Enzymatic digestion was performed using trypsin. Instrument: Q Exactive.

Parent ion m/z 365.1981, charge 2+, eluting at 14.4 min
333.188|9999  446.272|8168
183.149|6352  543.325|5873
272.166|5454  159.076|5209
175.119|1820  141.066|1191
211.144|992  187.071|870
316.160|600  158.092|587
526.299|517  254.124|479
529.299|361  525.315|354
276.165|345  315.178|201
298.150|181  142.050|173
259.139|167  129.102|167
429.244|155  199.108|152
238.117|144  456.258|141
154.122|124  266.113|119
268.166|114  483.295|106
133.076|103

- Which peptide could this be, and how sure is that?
  DAPIGTR, 0.99

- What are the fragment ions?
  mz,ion
158.092,y1-NH3
159.076,a2
175.119,y1
183.149,int(PI-CO)
187.071,b2
211.144,int(PI)
259.139,y2-NH3
266.113,b3-H2O
268.166,int(PIG)
272.166,y5(2+)
276.165,y2
315.178,y3-H2O
316.160,y3-NH3
333.188,y3
429.244,y4-NH3
446.272,y4
525.315,y5-H2O
526.299,y5-NH3
543.325,y5

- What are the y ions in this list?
  y1, y2, y3, y4 and y5.